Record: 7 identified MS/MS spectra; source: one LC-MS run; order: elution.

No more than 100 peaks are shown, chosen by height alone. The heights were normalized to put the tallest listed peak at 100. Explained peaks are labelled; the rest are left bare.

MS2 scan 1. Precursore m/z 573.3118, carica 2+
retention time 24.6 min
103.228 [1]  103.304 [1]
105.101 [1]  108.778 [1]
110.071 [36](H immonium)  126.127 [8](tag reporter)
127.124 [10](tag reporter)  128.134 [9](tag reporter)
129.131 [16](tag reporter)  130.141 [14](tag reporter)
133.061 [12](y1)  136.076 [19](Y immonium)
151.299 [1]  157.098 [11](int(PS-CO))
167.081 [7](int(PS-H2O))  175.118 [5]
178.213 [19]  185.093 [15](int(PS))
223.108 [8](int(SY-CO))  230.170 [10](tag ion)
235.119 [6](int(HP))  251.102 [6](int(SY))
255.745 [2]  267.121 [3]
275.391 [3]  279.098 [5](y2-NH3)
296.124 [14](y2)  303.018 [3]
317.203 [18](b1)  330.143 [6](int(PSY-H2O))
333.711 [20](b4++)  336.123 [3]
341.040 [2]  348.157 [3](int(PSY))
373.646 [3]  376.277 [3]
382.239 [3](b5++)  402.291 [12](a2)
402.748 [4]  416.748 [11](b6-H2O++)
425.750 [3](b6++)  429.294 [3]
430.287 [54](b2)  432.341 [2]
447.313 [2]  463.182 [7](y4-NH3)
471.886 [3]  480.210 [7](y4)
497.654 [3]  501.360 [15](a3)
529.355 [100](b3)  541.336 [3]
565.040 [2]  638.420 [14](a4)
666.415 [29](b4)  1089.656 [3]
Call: (tmt)-SIVHPSYN
Confidence in the match: 0.99
Order taken from the database: none

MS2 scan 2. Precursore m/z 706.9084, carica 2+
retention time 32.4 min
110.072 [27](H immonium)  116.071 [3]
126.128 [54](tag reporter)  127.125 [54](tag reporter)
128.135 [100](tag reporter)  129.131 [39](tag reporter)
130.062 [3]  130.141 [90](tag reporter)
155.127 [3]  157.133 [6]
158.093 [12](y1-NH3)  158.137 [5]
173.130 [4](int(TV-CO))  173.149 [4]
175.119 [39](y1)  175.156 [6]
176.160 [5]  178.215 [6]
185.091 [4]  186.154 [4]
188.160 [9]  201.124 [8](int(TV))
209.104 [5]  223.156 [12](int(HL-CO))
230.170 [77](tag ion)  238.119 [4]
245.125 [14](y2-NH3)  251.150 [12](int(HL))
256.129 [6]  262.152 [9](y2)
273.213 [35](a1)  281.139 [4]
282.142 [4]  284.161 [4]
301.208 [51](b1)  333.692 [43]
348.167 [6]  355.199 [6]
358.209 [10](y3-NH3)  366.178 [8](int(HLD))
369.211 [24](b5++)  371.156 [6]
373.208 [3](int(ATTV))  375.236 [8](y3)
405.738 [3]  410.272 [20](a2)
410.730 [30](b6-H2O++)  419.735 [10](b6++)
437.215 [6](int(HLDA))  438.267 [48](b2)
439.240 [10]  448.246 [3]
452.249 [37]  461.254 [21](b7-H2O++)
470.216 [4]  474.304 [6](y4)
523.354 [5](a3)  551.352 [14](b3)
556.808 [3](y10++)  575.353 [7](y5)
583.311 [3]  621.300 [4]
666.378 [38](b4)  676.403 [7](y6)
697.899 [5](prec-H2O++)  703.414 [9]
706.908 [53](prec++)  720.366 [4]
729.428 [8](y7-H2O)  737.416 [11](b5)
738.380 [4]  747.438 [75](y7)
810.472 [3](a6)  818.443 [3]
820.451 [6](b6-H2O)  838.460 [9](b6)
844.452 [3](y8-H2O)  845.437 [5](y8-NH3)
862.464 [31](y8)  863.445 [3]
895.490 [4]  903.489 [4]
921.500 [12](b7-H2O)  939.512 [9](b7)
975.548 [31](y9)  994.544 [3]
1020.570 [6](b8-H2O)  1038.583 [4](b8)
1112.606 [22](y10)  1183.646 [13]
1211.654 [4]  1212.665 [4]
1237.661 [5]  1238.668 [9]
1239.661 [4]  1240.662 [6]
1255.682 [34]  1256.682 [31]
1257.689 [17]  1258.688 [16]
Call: (tmt)-AHLDATTVLSR
Confidence in the match: 0.99
Order taken from the database: none

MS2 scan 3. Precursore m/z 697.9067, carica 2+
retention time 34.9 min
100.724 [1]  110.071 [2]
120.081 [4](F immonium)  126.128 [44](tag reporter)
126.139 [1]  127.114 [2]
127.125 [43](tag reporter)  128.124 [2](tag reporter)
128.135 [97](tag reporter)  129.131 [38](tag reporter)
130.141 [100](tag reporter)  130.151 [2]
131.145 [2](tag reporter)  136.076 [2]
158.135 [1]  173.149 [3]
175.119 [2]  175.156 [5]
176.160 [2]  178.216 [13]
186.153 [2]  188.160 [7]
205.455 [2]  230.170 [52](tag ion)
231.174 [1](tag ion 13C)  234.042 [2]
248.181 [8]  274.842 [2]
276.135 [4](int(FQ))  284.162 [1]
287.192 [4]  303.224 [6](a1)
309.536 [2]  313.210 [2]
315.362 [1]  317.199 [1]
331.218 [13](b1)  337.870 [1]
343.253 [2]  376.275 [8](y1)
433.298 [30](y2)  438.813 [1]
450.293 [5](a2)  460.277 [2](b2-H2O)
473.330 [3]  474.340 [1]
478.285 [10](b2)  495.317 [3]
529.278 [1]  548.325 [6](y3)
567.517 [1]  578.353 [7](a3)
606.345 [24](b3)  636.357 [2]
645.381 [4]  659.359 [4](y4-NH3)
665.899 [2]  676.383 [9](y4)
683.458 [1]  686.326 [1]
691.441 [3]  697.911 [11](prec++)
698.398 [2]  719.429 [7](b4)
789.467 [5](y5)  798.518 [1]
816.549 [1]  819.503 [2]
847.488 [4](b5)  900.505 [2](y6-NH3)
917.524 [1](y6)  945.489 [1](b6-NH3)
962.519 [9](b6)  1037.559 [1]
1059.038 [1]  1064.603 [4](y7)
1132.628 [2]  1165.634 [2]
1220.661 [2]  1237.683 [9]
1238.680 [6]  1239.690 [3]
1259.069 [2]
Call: (tmt)-TFQIQDGK(tmt)
Confidence in the match: 0.99
Order taken from the database: none

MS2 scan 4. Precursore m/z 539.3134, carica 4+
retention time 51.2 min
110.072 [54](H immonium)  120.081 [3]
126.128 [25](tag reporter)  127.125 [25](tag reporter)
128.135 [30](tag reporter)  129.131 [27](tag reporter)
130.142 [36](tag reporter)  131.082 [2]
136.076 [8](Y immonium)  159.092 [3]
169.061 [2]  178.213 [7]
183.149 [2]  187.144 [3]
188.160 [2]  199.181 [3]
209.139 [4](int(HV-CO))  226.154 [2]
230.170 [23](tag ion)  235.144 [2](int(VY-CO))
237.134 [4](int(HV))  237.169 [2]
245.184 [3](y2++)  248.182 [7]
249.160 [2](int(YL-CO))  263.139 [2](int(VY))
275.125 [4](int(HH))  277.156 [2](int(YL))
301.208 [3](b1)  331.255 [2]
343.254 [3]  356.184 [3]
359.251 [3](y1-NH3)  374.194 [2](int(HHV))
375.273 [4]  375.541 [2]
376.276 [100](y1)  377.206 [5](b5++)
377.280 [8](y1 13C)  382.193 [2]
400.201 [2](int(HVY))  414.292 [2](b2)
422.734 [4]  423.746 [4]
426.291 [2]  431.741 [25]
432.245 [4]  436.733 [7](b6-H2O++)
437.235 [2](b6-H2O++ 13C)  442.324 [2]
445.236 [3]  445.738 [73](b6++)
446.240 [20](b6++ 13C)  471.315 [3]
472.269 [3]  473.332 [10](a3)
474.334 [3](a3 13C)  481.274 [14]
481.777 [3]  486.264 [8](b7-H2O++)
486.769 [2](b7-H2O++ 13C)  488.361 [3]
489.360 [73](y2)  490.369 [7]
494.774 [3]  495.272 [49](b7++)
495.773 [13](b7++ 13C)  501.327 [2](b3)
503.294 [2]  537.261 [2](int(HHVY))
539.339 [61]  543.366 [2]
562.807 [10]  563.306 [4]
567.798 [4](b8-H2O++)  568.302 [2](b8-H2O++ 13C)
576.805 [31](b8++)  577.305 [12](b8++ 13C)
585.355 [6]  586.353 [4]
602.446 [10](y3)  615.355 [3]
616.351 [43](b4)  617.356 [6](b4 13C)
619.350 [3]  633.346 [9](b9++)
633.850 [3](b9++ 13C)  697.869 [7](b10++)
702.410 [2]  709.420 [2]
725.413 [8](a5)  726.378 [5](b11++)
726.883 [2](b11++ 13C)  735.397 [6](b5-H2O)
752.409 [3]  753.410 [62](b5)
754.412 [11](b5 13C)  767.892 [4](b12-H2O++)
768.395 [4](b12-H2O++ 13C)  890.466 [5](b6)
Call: (tmt)-ALSDHHVYLEGTLLK(tmt)
Confidence in the match: 0.99
Order taken from the database: none

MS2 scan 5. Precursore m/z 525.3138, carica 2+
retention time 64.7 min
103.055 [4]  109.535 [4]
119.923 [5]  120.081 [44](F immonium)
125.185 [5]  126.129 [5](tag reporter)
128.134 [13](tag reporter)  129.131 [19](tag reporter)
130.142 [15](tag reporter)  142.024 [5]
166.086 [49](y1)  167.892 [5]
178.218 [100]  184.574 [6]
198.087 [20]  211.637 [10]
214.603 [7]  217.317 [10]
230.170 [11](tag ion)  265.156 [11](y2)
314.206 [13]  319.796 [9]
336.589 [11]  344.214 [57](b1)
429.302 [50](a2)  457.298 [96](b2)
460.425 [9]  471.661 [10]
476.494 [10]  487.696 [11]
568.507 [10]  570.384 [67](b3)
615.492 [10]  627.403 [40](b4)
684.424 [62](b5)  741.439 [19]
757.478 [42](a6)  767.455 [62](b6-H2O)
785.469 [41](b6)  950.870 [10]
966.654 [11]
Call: (tmt)-NILGGTVF
Confidence in the match: 0.99
Order taken from the database: none

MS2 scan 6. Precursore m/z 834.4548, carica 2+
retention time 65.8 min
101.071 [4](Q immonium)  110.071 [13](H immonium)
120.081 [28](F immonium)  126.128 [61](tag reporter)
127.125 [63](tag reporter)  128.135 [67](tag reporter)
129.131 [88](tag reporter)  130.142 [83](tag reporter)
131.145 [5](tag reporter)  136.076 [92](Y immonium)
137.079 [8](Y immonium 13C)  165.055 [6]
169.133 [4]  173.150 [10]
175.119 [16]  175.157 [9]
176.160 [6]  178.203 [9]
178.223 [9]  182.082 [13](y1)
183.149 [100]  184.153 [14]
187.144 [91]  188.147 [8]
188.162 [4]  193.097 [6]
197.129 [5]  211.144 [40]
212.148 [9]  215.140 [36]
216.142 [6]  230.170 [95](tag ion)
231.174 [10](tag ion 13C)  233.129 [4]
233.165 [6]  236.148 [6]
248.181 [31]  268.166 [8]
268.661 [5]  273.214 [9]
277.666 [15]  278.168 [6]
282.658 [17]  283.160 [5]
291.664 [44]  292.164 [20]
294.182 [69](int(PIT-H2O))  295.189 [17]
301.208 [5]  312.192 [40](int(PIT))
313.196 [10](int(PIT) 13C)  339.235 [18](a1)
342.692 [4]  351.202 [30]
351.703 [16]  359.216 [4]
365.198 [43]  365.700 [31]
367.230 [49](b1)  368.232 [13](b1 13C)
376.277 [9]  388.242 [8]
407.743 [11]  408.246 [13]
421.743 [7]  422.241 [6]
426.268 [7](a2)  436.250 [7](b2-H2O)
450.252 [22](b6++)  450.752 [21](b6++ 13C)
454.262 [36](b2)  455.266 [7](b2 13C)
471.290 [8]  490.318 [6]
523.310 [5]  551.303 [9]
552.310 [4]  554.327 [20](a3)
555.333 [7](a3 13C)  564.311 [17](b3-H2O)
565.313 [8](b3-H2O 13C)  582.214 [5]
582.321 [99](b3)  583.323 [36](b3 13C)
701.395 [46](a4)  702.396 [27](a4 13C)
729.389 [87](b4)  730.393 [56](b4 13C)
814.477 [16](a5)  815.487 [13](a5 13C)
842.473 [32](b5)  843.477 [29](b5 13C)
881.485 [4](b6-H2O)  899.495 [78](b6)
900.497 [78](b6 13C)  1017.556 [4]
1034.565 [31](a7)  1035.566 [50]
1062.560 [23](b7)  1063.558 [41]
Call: (tmt)-HSQFIGYPITLY
Confidence in the match: 0.99
Order taken from the database: P8-L11

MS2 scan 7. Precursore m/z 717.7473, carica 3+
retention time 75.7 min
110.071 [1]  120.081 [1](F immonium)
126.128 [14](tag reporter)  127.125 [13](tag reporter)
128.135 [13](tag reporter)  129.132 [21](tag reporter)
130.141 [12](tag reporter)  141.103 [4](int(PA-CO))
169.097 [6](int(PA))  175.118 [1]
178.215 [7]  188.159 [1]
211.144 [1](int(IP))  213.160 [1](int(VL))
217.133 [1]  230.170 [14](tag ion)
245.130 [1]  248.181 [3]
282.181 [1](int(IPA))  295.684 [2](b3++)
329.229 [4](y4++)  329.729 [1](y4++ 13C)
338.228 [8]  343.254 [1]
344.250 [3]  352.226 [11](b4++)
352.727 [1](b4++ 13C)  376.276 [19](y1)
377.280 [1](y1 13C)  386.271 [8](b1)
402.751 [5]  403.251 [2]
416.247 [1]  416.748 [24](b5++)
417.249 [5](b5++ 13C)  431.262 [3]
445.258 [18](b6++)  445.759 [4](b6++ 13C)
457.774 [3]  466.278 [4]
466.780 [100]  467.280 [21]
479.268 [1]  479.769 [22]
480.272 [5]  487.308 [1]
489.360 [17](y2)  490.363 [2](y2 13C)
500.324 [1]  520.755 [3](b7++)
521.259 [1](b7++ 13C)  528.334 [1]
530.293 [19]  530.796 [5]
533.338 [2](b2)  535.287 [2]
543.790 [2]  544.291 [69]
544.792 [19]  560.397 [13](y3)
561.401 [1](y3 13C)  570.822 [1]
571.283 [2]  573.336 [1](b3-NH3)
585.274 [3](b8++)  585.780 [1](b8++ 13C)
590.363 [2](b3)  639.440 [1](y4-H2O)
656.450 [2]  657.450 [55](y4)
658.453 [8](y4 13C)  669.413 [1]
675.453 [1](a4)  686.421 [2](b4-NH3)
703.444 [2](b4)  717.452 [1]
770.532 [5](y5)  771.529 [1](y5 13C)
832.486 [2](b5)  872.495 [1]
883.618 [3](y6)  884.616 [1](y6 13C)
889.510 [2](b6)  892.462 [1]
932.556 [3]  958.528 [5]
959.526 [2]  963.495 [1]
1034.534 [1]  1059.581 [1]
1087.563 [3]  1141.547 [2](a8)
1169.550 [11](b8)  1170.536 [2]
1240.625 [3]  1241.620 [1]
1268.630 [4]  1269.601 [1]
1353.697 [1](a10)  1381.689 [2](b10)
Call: (tmt)-RFGLEGC(triox)EVLIPALK(tmt)
Confidence in the match: 0.90
Order taken from the database: none

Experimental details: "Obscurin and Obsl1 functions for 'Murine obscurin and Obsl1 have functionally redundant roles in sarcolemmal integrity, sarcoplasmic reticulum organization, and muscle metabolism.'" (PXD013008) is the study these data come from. Sample: Mus musculus. The study asks what unique and redundant roles obscurin and its homolog Obsl1 play in skeletal muscle, using obscurin knockout, muscle-specific Obsl1 knockout and double knockout mice. Tibialis anterior and soleus muscle proteomes were compared between control and knockout genotypes using isobaric labelling with all genotypes multiplexed in one set per muscle. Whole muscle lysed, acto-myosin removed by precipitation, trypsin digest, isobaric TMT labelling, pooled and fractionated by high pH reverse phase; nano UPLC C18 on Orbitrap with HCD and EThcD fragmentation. Recorded for this sample: run type: fraction series; material: soleus muscle. Enzyme used for proteolysis: trypsin. Acquisition details: instrument LTQ Orbitrap Elite, fragmentation HCD.